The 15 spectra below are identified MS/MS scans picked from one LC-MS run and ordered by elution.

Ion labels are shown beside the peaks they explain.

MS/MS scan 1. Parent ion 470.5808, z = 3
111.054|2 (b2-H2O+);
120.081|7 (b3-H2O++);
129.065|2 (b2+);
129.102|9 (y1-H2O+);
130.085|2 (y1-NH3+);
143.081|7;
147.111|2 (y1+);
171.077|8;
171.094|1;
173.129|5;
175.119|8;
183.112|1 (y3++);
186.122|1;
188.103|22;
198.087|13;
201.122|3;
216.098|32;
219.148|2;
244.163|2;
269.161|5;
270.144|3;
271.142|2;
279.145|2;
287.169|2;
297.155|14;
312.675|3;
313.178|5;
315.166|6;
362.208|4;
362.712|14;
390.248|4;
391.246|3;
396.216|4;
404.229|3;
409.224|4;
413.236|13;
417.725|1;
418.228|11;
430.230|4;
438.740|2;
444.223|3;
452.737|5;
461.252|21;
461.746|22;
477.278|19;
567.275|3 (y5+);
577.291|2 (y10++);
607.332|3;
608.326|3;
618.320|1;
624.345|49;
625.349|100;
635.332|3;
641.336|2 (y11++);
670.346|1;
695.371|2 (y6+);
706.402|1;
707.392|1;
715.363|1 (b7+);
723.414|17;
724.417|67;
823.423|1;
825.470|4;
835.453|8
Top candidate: AGKEETVKSDAFK
ID confidence: fairly confident, 90%
Calculated mass: 1408.7198 Da | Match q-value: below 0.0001 | Neutral mass: 1408.721 Da
Apparently also in the isolation window: NTVFSSKR [z=2] - 175.119 (y1+); 216.098 (b2+); 315.166 (b3+); 390.248 (y3+); 477.278 (y4+); 624.345 (y5+); 723.414 (y6+)

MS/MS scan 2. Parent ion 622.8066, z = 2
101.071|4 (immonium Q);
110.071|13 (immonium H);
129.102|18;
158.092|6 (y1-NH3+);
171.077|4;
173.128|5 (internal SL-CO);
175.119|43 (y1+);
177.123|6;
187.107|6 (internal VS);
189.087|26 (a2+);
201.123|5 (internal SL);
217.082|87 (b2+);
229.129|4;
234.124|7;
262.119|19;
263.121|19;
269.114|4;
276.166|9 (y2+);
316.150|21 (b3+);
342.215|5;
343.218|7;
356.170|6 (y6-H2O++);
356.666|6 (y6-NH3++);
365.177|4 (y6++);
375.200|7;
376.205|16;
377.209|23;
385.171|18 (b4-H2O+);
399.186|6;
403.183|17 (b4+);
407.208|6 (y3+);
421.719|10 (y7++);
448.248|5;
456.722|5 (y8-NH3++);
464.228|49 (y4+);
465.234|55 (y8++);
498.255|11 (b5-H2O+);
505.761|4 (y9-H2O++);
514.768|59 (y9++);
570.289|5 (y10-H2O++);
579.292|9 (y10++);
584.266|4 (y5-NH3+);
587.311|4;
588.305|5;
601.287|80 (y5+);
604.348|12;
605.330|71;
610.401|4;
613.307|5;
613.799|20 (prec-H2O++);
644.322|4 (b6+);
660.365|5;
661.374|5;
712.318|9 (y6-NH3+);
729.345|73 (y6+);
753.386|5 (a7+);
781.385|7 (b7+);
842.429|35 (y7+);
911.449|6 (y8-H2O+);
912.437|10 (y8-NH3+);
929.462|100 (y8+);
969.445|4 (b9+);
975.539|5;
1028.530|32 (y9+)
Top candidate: SEVSLQHGMTR
ID confidence: confident, 99%
Calculated mass: 1243.5979 Da | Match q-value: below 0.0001 | Neutral mass: 1243.599 Da

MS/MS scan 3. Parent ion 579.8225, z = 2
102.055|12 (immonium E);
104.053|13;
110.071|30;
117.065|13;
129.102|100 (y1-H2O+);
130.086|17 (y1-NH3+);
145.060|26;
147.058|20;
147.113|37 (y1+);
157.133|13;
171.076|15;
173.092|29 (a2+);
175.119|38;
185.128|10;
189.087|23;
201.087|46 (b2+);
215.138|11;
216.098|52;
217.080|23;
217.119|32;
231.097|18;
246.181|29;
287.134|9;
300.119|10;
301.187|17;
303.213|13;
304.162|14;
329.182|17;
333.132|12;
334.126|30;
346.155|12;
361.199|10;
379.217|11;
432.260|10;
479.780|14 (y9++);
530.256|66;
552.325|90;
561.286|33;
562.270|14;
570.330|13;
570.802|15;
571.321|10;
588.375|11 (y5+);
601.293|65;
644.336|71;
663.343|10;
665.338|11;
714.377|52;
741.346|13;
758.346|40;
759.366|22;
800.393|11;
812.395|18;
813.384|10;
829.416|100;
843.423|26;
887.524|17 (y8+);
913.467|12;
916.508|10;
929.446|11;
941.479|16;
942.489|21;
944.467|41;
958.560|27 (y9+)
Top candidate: AEAEGLALKEK
ID confidence: fairly confident, 90%
Calculated mass: 1157.6292 Da | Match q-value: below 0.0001 | Neutral mass: 1157.630 Da
Apparently also in the isolation window: SETELAPEER [z=2] - 175.119 (y1+); 217.080 (b2+); 304.162 (y2+); 530.256 (y4+); 601.293 (y5+); 714.377 (y6+); 843.423 (y7+); 944.467 (y8+)

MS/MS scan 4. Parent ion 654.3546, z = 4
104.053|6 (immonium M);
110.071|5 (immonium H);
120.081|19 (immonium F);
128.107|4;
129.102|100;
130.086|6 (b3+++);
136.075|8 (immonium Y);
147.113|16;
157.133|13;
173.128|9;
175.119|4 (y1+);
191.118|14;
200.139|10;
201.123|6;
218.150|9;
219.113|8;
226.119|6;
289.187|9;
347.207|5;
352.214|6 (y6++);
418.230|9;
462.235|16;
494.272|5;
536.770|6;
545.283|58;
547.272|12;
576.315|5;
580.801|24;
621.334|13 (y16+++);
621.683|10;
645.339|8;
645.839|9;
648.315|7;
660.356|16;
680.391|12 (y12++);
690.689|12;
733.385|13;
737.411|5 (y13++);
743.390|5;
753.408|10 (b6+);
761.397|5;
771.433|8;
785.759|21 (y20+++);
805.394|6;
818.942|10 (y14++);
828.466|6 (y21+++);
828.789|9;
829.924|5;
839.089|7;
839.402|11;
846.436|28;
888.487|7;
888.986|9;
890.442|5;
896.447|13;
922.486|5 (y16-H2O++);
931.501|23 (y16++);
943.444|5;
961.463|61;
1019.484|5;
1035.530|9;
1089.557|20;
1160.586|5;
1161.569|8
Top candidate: MKKDIHPQYNPVVFVDITTGRR
ID confidence: fairly confident, 90%
Calculated mass: 2613.3850 Da | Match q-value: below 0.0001 | Neutral mass: 2613.389 Da
Apparently also in the isolation window: FAKDWLEEAAK [z=2] - 147.113 (y1+); 218.150 (y2+); 219.113 (b2+); 289.187 (y3+); 347.207 (b3+); 418.230 (y4+); 462.235 (b4+); 547.272 (y5+); 648.315 (b5+); 660.356 (y6+); 761.397 (b6+); 846.436 (y7+); 890.442 (b7+); 961.463 (y8+); 1019.484 (b8+); 1089.557 (y9+)

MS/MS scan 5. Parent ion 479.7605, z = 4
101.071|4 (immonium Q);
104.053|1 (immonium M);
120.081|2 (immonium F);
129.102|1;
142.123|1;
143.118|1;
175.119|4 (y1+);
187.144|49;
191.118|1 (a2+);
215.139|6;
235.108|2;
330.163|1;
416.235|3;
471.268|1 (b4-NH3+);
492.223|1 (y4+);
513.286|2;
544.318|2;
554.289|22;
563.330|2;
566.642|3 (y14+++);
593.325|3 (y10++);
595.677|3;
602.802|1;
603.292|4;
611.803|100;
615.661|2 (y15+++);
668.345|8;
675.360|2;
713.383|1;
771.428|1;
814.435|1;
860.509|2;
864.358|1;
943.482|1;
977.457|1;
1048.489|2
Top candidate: AFLRQDPDRILVGEMR
ID confidence: fairly confident, 90%
Calculated mass: 1915.0098 Da | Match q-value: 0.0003 | Neutral mass: 1915.013 Da

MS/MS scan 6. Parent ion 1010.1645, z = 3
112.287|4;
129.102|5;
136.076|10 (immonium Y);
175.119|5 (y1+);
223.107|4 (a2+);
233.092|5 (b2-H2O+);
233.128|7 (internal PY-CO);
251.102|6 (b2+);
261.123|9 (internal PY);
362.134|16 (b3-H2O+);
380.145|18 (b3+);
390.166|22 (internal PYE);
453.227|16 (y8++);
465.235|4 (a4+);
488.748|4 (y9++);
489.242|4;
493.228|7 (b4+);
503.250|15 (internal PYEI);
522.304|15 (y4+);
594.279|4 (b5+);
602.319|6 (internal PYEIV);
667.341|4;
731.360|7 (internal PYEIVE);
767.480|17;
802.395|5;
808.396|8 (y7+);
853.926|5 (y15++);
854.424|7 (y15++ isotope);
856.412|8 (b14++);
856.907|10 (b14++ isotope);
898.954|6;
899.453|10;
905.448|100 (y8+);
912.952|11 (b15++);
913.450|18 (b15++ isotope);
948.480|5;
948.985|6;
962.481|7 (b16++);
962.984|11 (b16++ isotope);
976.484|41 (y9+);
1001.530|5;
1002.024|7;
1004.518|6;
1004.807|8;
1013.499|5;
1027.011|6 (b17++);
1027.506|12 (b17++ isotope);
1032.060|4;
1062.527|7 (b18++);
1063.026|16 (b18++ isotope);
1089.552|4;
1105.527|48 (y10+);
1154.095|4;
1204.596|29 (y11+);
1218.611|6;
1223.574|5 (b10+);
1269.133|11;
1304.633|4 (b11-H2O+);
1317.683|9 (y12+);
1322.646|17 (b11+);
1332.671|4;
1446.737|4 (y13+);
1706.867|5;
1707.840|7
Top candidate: YSELTEEDKKVPYEIVEAPNGDAYIR
ID confidence: confident, 99%
Calculated mass: 3027.4713 Da | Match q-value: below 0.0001 | Neutral mass: 3027.472 Da

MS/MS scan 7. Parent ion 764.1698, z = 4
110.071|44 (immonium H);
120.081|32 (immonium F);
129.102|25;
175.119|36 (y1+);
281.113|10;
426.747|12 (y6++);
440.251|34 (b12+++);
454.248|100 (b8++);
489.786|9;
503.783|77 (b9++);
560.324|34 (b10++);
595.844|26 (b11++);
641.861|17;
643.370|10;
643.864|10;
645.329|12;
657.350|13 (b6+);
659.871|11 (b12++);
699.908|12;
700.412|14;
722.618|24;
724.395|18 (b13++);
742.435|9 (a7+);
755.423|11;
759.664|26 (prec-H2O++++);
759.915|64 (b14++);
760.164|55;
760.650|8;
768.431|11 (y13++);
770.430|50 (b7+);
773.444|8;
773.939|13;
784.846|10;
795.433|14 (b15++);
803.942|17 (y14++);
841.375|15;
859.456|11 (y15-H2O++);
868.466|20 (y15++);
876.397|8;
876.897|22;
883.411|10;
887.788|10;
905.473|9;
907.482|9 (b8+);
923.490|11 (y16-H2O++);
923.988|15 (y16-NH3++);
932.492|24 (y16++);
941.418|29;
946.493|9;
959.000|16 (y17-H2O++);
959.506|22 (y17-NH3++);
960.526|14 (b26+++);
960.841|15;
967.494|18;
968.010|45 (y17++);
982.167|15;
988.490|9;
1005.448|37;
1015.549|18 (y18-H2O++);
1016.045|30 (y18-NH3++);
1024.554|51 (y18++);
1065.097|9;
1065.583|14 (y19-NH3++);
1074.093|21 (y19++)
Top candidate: ARAPFNLHVLAQEAALAALEDREHVRR
ID confidence: fairly confident, 90%
Calculated mass: 3052.6431 Da | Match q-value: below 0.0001 | Neutral mass: 3052.650 Da

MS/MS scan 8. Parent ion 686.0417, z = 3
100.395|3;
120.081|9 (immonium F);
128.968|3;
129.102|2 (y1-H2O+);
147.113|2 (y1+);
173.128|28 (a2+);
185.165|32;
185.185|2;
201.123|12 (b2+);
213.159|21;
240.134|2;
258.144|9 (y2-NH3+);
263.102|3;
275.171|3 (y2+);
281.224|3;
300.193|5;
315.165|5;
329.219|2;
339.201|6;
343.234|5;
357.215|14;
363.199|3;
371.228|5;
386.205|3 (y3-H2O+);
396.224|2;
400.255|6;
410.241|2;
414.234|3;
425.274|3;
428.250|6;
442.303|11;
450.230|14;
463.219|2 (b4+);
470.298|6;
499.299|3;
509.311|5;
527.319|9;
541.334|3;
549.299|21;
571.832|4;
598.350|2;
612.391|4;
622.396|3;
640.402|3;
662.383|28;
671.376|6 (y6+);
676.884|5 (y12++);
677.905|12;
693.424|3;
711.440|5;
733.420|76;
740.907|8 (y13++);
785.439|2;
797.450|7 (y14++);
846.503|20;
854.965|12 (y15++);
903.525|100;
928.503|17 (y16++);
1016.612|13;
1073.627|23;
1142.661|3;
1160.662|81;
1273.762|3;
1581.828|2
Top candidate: SLFDIQSPVRIEPAVEQK
ID confidence: fairly confident, 90%
Calculated mass: 2055.1001 Da | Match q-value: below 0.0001 | Neutral mass: 2055.103 Da
Apparently also in the isolation window: VLSGLGIAIVSTSR [z=2] - 213.159 (b2+); 300.193 (b3+); 357.215 (b4+); 363.199 (y3+); 450.230 (y4+); 470.298 (b5+); 527.319 (b6+); 549.299 (y5+); 640.402 (b7+); 662.383 (y6+); 711.440 (b8+); 733.420 (y7+); 846.503 (y8+); 903.525 (y9+); 1016.612 (y10+); 1073.627 (y11+); 1160.662 (y12+)

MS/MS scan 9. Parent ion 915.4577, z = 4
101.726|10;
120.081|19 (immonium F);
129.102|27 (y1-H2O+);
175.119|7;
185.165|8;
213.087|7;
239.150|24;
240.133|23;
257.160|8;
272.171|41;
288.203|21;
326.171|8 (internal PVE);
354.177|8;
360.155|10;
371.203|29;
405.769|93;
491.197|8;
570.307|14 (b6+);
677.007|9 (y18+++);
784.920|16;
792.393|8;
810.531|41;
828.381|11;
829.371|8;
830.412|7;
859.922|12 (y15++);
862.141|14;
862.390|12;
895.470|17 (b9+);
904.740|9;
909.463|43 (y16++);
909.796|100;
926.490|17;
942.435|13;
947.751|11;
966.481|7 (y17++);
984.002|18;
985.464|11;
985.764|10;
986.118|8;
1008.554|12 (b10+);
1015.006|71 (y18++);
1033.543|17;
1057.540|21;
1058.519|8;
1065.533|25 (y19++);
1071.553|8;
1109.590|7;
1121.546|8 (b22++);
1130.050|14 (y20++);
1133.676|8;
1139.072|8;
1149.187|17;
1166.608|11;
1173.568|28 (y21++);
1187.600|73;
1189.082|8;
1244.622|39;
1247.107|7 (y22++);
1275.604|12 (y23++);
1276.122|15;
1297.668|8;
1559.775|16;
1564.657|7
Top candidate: KVGPGMPVEITGFSETPNVGDELVEMENERAAKK
ID confidence: fairly confident, 90%
Calculated mass: 3657.8018 Da | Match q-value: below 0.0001 | Neutral mass: 3657.802 Da

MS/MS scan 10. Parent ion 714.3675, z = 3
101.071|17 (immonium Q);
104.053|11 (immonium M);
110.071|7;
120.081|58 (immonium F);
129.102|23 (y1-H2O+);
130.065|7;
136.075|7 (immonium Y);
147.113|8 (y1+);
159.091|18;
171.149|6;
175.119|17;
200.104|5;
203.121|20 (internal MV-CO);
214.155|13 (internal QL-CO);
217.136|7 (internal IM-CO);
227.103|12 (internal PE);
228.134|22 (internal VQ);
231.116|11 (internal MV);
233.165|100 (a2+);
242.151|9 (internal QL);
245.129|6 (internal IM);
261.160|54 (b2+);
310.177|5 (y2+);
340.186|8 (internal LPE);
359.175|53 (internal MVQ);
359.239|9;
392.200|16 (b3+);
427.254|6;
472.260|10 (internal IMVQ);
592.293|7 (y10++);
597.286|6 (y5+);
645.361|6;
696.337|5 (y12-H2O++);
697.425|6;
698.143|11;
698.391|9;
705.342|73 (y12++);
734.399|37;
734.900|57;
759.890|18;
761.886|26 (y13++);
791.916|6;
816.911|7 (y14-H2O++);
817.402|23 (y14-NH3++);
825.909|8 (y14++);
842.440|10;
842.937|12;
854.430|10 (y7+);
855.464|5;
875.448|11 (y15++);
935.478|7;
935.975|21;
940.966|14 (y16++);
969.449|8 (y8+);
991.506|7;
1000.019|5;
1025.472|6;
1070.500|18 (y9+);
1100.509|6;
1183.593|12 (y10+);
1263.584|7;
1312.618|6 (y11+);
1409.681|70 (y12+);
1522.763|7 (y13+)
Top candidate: FIMVQLPELTDEKSEAYK
ID confidence: confident, 99%
Calculated mass: 2140.0762 Da | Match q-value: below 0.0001 | Neutral mass: 2140.081 Da

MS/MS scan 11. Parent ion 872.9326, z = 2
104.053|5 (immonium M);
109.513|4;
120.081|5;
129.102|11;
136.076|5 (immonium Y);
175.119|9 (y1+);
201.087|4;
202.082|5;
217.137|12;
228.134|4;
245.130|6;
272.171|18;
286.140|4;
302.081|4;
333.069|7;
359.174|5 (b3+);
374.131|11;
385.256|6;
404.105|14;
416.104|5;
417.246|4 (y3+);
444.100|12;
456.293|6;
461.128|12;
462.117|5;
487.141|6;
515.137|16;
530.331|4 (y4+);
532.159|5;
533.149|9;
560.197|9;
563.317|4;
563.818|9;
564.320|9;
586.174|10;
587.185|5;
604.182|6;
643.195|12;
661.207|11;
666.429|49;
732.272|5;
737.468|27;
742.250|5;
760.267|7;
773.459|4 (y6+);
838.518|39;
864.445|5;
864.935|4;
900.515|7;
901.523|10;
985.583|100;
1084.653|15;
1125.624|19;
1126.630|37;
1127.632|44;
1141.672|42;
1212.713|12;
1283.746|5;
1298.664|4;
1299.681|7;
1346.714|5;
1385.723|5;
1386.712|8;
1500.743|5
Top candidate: MNICM[Oxidation]SIYRSIELR
ID confidence: fairly confident, 85%
Calculated mass: 1743.8470 Da | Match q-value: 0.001 | Neutral mass: 1743.851 Da

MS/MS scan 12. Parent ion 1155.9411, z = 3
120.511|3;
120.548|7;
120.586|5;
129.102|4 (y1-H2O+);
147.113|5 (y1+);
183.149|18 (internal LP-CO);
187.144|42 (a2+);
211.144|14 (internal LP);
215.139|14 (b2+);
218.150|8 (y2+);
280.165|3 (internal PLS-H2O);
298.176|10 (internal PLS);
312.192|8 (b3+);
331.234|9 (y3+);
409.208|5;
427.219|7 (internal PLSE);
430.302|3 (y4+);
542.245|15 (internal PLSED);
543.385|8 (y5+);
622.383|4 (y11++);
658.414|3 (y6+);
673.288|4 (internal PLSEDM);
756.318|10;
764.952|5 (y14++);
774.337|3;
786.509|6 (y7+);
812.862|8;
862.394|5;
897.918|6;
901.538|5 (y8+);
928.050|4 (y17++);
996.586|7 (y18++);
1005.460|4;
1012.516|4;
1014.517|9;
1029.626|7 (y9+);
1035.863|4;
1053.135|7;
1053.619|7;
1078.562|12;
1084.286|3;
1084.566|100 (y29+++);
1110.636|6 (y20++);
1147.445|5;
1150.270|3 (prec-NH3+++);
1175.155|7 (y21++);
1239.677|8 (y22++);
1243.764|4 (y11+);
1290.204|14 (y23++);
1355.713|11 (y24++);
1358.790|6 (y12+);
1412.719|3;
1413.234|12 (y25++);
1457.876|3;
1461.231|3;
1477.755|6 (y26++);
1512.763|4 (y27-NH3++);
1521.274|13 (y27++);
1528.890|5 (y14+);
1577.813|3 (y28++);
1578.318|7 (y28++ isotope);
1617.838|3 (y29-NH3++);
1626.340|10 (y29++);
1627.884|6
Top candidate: TLPLSEDMTEEDLHNLVAVDTIKDKDLVLAK
ID confidence: confident, 99%
Calculated mass: 3464.7960 Da | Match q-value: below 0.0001 | Neutral mass: 3464.801 Da

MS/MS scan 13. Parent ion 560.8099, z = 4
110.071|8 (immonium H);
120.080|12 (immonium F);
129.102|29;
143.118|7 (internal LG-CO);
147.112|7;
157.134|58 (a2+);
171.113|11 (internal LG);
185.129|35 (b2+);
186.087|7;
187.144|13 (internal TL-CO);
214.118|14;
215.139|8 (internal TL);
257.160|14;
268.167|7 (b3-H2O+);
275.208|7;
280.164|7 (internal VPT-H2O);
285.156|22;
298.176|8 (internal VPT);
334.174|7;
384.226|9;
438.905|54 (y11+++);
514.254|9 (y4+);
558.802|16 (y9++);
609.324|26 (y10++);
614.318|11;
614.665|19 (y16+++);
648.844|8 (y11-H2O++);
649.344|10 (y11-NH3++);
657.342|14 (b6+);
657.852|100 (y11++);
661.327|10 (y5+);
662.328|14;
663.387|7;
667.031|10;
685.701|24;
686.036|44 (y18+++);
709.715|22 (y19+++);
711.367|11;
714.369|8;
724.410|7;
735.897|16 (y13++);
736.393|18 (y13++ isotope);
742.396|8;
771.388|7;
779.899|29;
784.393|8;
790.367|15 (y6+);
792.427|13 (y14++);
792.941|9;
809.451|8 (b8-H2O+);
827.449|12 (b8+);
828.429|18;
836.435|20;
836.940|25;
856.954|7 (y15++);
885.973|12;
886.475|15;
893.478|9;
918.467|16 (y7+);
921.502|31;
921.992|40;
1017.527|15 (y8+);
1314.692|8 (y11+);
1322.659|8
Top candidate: IATLEELGVPTVVKEFAHMR
ID confidence: confident, 99%
Calculated mass: 2239.2035 Da | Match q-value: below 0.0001 | Neutral mass: 2239.210 Da

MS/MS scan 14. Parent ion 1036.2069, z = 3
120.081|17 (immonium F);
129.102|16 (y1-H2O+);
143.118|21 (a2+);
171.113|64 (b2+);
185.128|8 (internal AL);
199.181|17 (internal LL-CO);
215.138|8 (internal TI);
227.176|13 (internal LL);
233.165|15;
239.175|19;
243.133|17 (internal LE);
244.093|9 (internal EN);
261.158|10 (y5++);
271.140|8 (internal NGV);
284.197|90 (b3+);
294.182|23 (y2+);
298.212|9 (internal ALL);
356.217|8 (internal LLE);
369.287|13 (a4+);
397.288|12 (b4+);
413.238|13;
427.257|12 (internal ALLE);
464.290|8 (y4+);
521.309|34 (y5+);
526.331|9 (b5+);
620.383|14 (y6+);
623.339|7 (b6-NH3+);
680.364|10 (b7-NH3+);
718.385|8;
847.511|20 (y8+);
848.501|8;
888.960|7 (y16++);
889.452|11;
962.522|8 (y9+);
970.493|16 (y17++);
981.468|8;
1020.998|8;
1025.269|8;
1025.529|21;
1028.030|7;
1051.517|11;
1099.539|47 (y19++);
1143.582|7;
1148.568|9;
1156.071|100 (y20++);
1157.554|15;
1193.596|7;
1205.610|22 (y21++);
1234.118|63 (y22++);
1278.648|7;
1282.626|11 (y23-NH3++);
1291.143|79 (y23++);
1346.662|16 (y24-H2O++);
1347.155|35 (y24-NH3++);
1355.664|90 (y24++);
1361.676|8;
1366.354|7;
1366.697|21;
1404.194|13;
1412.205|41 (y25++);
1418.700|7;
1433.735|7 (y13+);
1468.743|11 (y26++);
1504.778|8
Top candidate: VALLENGVLEEYTIEREGEDNIVGGIFK
ID confidence: confident, 99%
Calculated mass: 3105.5870 Da | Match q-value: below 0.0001 | Neutral mass: 3105.599 Da

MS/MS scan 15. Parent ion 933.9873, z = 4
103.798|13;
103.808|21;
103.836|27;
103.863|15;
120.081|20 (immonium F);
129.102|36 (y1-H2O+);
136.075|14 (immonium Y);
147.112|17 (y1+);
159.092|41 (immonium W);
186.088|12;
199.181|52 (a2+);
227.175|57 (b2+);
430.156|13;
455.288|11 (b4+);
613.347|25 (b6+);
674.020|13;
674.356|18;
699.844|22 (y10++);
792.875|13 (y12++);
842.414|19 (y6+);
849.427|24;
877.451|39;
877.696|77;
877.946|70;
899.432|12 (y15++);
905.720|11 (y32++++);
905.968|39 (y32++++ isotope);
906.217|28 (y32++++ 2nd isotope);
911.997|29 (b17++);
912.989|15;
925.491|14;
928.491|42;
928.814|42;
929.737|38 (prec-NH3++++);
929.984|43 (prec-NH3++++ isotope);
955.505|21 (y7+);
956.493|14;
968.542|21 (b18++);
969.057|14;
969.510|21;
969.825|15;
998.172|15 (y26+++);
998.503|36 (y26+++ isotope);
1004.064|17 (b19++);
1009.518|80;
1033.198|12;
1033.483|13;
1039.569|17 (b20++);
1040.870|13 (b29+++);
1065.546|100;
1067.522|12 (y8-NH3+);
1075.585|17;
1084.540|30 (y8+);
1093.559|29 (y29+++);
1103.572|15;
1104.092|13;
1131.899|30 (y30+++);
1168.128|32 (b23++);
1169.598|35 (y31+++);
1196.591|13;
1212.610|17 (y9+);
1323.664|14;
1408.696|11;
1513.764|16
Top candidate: LLLDGTKSPIAREAVEELAAAGEWQELNDRFYK
ID confidence: confident, 99%
Calculated mass: 3731.9159 Da | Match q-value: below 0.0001 | Neutral mass: 3731.920 Da

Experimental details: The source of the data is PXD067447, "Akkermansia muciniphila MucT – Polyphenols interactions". Sample origin: Akkermansia muciniphila ATCC BAA-835. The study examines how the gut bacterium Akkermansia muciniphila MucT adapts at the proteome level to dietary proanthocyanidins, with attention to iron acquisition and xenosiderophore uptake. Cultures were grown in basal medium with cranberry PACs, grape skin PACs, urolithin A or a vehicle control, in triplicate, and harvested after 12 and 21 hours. Conditions of this sample: strain: MucT (ATCC BAA-835); material: cells; medium: basal medium; treatment: vehicle control; time: 21 h. Protein digestion was performed with trypsin. Setup: Orbitrap Exploris 480, HCD.